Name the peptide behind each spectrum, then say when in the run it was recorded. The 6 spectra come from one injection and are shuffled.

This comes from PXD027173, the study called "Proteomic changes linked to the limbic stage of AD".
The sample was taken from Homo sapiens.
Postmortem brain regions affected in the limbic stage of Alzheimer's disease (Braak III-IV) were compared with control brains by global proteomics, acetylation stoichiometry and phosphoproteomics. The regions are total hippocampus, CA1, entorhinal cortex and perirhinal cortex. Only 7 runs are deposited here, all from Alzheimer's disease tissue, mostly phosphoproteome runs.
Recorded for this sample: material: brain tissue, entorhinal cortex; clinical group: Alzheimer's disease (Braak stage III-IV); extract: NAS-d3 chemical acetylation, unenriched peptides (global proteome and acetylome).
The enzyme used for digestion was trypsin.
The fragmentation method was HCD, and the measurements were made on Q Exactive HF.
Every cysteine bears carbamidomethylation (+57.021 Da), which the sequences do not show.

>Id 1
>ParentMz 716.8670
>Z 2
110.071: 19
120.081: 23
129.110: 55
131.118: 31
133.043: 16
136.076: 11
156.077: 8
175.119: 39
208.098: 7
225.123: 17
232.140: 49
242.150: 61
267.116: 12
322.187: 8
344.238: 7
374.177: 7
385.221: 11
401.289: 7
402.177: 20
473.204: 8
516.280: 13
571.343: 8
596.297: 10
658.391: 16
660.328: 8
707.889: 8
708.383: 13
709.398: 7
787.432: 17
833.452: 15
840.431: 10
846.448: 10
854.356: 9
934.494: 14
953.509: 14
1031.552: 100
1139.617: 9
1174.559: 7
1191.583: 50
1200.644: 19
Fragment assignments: y1 +R at 175.12 | y3 +LL at 401.29 | y5 +QE at 658.39 | y6 +E at 787.43 | y7 +F at 934.49 | y8 +P at 1031.55 | y8^2+ at 516.28 | y9 +C at 1191.58 | y9^2+ at 596.30 | y10^2+ +Q at 660.33 | b2 +LQ at 242.15 | b3 +C at 402.18 | y9-NH3 at 1174.56 | b2-NH3 at 225.12 | immonium F at 120.08 | immonium C(cam) at 133.04
Likeliest peptide: LQCPFEQELLR, very high
RT (min): 109.0

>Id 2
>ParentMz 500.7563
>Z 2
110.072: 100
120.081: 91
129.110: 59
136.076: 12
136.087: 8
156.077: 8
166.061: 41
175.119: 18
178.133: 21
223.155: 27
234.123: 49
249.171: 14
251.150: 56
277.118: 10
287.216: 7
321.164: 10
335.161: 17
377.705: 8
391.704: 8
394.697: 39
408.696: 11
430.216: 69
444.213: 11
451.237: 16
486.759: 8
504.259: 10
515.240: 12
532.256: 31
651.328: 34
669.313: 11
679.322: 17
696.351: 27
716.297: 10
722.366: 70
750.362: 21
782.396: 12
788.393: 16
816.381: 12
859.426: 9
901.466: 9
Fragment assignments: y1 +R at 175.12 | y5 at 750.36 | y6^2+ +H at 444.21 | b2 +LH at 251.15 | a2 at 223.16 | immonium H at 110.07
Likeliest peptide: LHM[+15.9949]EWIR, high
RT (min): 115.4

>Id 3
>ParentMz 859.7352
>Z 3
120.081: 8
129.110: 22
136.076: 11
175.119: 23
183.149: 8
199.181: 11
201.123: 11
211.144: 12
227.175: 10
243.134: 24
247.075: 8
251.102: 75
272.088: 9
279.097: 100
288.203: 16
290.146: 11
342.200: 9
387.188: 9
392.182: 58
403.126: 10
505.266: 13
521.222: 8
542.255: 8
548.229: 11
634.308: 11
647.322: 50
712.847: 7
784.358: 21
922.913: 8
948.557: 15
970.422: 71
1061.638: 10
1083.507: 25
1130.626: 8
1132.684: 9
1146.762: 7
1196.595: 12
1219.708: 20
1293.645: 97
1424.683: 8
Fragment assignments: y1 +R at 175.12 | y2 +D at 290.15 | y4 +EE at 548.23 | y6 +HV at 784.36 | y8 +GE at 970.42 | y9 +I at 1083.51 | y9^2+ at 542.26 | y10 +L at 1196.60 | y11 +P at 1293.65 | y11^2+ at 647.32 | y12 +M at 1424.68 | y12^2+ at 712.85 | y16^2+ at 922.91 | b2 +DY at 279.10 | b3 +I at 392.18 | b4 +I at 505.27 | b5 +E at 634.31 | a2 at 251.10 | int. PL-CO at 183.15 | int. II-CO at 199.18 | int. PL at 211.14 | int. II at 227.18 | int. IE at 243.13 | int. MD at 247.08 | int. IEV at 342.20 | immonium Y at 136.08
Likeliest peptide: DYIIEVMDSSMPLIGEHVEEDR, very high
RT (min): 134.1

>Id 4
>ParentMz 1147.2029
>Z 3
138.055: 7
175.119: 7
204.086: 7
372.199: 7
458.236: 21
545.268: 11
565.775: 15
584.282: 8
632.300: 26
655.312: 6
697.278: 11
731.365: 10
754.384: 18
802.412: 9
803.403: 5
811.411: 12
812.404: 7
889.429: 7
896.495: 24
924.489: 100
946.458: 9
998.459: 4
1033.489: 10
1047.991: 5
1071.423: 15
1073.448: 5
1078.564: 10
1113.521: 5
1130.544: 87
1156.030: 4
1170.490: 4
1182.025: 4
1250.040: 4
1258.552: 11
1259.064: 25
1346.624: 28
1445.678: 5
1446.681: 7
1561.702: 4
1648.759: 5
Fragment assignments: y1 +R at 175.12 | y4 +PGE at 458.24 | y5 +S at 545.27 | y6 +S at 632.30 | y7 +V at 731.37 | y8 +A at 802.41 | y9 +S at 889.43 | y10 +G at 946.46 | y11 +S at 1033.49 | y12 +P at 1130.54 | y12^2+ at 565.78 | y14 +SE at 1346.62 | y15 +V at 1445.68 | y27^2+ at 1258.55 | b4 at 372.20 | b6 +PD at 584.28 | b7 +A at 655.31 | b8 +V at 754.38 | b9 +G at 811.41 | b10 +L at 924.49 | b12 +PG at 1078.56 | y12-NH3 at 1113.52 | y27-NH3^2+ at 1250.04 | a10 at 896.50 | y27^2+ M+1 at 1259.06 | y15 M+1 at 1446.68
Likeliest peptide: SAGRPDAVGLPGPGGSEDTASDVSEPSGSAVSSPGER, very high
RT (min): 88.2

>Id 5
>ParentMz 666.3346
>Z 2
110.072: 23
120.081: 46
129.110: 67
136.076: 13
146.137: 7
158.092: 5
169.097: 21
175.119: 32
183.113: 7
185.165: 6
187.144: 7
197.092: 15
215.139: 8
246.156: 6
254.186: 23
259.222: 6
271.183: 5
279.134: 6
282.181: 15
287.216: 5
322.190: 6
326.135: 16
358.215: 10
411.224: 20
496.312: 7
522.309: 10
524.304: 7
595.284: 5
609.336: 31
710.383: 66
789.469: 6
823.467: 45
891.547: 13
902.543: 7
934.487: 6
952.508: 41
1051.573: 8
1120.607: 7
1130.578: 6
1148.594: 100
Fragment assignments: y1 +R at 175.12 | y2 +F at 322.19 | y4 +SL at 522.31 | y5 +S at 609.34 | y6 +T at 710.38 | y7 +L at 823.47 | y8 +E at 952.51 | y9 +V at 1051.57 | y1-NH3 at 158.09 | y10-H3PO4 at 1120.61 | b2-H3PO4 at 183.11 | b3-H3PO4 at 282.18 | b4-H3PO4 at 411.22 | b5-H3PO4 at 524.30 | int. LT-CO at 187.14 | int. LT at 215.14 | immonium F at 120.08
Likeliest peptide: LS[+79.9663]VELTSSLFR, very high
RT (min): 132.1

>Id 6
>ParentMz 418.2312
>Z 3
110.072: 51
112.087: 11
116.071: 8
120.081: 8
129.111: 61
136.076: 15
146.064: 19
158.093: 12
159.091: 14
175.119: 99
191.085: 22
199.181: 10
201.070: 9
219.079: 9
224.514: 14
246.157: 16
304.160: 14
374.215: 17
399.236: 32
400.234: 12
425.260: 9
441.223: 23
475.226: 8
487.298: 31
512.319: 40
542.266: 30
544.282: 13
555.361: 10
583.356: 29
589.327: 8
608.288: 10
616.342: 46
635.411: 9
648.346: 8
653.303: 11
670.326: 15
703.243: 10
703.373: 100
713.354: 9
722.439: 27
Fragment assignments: y1 +R at 175.12 | y2 +E at 304.16 | y3 +H at 441.22 | y4 +T at 542.27 | y5 +Q at 670.33 | b3 +RLE at 399.24 | b4 +L at 512.32 | b5 +A at 583.36 | y1-NH3 at 158.09 | y5-NH3 at 653.30 | a5 at 555.36 | immonium H at 110.07 | immonium R-NH3 at 112.09
Likeliest peptide: RLELAQTHER, very high
RT (min): 27.3